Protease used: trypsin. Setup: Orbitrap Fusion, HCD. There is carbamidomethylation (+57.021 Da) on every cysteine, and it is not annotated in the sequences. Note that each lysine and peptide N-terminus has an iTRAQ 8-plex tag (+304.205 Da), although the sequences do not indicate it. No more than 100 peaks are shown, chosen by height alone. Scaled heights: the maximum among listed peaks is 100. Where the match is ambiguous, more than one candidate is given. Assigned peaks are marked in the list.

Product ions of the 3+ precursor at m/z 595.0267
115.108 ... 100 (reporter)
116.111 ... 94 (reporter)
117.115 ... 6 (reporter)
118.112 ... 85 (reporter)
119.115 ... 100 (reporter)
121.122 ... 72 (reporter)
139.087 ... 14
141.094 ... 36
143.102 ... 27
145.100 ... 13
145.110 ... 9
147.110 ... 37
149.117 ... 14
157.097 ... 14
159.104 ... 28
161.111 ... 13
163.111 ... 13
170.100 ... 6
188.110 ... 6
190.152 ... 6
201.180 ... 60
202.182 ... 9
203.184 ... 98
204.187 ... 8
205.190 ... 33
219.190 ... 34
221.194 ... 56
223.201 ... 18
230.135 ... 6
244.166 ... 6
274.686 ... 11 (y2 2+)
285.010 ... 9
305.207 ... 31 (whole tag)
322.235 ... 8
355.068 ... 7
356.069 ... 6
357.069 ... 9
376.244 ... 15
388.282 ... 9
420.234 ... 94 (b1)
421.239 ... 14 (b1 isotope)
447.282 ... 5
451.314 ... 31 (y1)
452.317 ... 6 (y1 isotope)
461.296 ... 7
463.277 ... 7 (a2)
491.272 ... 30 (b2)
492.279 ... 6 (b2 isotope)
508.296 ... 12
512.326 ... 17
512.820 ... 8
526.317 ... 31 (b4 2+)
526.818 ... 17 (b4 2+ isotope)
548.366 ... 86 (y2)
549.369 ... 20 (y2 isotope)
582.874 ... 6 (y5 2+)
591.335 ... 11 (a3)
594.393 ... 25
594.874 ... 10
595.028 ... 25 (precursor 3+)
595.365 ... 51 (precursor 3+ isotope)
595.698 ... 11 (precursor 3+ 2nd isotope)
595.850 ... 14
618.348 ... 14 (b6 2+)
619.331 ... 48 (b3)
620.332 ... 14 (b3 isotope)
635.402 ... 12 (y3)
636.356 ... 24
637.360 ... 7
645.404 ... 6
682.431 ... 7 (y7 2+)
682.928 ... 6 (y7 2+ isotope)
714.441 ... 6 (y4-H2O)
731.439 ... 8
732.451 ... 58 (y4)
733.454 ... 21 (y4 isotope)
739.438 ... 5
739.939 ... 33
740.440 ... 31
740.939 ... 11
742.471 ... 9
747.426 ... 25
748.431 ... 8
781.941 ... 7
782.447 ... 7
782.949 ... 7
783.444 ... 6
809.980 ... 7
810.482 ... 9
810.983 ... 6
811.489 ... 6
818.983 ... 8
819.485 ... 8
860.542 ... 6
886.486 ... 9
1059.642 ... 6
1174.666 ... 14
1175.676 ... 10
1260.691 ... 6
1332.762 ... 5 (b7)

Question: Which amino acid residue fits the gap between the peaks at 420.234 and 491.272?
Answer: For a gap of 71.038, the match is alanine (A), with residue mass 71.037.

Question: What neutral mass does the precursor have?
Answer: It comes to 1782.058 Da, via (m/z − 1.00728) × 3.

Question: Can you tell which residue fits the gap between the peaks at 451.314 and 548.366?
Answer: Between the peaks lies a gap of 97.052, matching proline (P), for which the residue mass is 97.053.

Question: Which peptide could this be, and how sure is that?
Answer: DAQKPSPK
Certainty: 0.99

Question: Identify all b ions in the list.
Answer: b1, b2, b3, b4, b6 and b7.

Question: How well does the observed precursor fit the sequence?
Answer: The computed m/z is 595.0329; the error is therefore -10.4 ppm.

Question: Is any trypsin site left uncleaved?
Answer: No site was missed.